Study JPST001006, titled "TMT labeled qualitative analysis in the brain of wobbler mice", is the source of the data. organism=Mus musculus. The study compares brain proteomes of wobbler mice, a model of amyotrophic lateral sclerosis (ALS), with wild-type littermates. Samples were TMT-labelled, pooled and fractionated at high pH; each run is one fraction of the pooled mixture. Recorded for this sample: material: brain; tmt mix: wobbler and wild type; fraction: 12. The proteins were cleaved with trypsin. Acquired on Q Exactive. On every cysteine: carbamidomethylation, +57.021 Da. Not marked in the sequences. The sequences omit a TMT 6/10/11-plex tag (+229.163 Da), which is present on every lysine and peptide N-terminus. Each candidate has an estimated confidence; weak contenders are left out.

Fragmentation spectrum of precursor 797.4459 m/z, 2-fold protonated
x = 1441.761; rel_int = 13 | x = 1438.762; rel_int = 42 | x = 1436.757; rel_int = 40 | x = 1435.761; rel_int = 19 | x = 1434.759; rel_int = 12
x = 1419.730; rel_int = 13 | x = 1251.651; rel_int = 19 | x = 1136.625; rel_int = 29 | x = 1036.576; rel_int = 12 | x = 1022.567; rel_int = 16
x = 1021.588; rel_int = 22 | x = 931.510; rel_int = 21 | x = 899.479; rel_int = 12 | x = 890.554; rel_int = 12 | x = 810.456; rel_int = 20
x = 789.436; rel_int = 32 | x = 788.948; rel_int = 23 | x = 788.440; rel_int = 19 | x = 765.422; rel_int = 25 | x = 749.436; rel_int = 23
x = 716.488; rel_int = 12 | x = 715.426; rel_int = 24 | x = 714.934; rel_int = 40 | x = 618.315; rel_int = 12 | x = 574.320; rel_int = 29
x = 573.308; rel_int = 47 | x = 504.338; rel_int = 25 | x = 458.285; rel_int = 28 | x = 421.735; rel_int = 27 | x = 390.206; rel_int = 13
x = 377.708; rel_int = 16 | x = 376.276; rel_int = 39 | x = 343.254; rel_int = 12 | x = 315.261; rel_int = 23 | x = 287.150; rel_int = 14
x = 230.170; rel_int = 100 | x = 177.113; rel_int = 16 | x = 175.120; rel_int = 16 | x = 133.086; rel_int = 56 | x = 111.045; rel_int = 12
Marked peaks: {"376.28": "y1 +K", "504.34": "y2 +Q", "716.49": "y4 +IV", "890.55": "y6 +SS", "1021.59": "y7 +M", "1136.63": "y8 +D", "1251.65": "y9 +D", "343.25": "b1 +L", "458.29": "b2 +D", "573.31": "b3 +D", "315.26": "a1", "788.44": "precursor-H2O²⁺", "788.95": "precursor-NH3²⁺", "230.17": "whole tag"}
Best match: LDDMSSIVQK
Confidence in the match: 99%
Chemical formula: C63[13C]8H122N14[15N]2O22S; Monoisotopic mass: 1592.8849 Da; Bond coverage: 7 of 9; Source protein: Nuclear RNA export factor 1 (Nxf1, Q99JX7)